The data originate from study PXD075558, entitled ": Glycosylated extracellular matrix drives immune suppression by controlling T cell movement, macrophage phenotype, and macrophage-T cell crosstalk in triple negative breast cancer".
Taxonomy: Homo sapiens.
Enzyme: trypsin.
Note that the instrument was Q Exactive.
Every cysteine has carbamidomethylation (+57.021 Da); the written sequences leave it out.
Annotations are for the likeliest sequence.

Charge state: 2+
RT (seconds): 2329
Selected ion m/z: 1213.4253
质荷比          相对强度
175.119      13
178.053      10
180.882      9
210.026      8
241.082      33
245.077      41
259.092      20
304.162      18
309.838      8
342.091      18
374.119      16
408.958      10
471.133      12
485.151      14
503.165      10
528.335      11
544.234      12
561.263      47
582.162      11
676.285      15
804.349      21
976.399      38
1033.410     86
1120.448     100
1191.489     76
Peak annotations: 175.119 y1; 241.082 int. EE-H2O; 245.077 b2; 259.092 int. EE; 304.162 y2; 342.091 b3-H2O; 374.119 int. DEE; 471.133 b4-H2O; 503.165 int. DEEE; 544.234 y4-NH3; 561.263 y4; 676.285 y5; 804.349 y6; 976.399 y8; 1033.410 y9; 1120.448 y10; 1191.489 y11
Peptide matches: {"EDDEEEEDEDASGGDQDQEER": "99%"}
Elemental formula: C90H132N26O53 | Error: -3.0 ppm | Explained intensity: 88% | Source protein: Double-strand-break repair protein rad21 homolog (RAD21, O60216) | Protein positions: 534-554 | Residues the ladder does not order: E1-D2, D3-D10, G14-D15, Q18-E19